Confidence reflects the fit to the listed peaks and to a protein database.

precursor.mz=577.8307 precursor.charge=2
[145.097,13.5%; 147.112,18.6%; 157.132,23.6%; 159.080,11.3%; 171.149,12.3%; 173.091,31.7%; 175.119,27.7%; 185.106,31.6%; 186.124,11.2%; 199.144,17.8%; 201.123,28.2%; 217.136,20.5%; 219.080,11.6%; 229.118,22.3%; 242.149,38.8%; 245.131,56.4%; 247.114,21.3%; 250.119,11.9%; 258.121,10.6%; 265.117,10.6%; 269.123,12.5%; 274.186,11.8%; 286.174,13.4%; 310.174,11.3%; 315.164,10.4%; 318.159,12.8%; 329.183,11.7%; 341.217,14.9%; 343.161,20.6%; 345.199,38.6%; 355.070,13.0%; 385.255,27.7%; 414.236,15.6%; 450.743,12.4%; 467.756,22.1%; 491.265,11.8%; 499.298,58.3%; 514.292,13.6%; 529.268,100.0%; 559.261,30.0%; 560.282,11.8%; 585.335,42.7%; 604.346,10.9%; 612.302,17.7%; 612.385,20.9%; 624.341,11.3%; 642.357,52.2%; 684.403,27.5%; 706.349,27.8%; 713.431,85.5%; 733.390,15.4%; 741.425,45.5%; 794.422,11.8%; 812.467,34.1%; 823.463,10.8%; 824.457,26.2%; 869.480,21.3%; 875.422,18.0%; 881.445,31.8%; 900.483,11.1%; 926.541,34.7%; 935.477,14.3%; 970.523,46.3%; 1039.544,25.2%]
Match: TALQVLPGNNK, 90%
Modifications: none; Formula: C50H87N15O16; Monoisotopic mass: 1153.6455 Da; Precursor error: +1.1 ppm; Intensity explained: 22%; Precursor neutral mass: 1153.647 Da
Ion assignments:
m/z 147.112: y1
m/z 529.268: y5
m/z 642.357: y6
m/z 741.425: y7
m/z 869.480: y8
m/z 173.091: b2
m/z 286.174: b3
m/z 414.236: b4
m/z 145.097: a2
m/z 269.123: internal-PGN
m/z 341.217: internal-LQV
Looks chimeric with: VENVTLGPAVR (2+), giving y1 175.119, b2 229.118, y2 274.186, b3 343.161, y5 499.298, y6 612.385, y7 713.431, y9 926.541

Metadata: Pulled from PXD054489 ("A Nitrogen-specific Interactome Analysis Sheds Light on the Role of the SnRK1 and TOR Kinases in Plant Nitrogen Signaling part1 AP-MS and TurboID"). The specimen is from Arabidopsis thaliana. Peptides were generated by digestion with trypsin. MS/MS acquired on Q Exactive.